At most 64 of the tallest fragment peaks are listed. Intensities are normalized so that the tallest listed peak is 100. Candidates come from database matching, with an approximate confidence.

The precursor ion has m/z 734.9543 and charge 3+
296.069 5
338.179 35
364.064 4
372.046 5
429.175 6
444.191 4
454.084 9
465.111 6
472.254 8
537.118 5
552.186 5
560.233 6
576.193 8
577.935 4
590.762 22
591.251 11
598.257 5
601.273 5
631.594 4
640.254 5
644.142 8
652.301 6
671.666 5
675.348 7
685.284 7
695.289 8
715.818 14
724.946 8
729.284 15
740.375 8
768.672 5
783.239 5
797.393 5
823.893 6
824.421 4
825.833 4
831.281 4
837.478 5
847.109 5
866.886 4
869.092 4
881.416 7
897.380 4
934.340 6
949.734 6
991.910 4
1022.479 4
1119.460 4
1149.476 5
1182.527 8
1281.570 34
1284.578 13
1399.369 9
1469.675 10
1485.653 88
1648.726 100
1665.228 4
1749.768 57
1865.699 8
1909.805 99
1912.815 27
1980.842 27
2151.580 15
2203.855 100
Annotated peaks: [(338.179, "y2"), (590.762, "y9++"), (1281.570, "y10"), (1485.653, "y12"), (1648.726, "y13"), (1749.768, "y14"), (1909.805, "y15"), (1980.842, "y16"), (454.084, "b3"), (1865.699, "b15"), (866.886, "y14-NH3++"), (537.118, "b4-H2O"), (729.284, "p-NH3+++")]
Proposed sequence: C[Cysteinyl]AC[Carbamidomethyl]TYGFTGPQC[Carbamidomethyl]ERDYR (confidence 85%) or another sequence or form (confidence 15%)
Modified residues: cysteinylation on C1, carbamidomethylation on C3 and carbamidomethylation on C12 | Precursor error: +1.1 ppm | Intensity explained: 54% | Bonds covered: 8 of 16 | Protein's organism: Homo sapiens | Neutral mass: 2201.841 Da | Stretches of unproven order: G6-F7, G9-D15, Y16-R17

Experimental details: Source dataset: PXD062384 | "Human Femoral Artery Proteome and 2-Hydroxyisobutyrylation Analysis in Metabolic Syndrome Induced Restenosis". This one is from Homo sapiens. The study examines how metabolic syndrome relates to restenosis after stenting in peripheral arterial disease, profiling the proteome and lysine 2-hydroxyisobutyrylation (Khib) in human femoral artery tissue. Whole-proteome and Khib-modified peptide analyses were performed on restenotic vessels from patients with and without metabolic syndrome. Tissue ground in liquid nitrogen, lysed in Triton X-100 buffer with protease inhibitors, acetone precipitated, trypsin digested, reduced and alkylated, desalted on Strata X SPE; Khib peptide enrichment for the modification analysis; timsTOF Pro LC-MS/MS. enzyme=trypsin. The measurements were made on timsTOF Pro. Charge deconvolution was applied to those fragments whose charge was readable.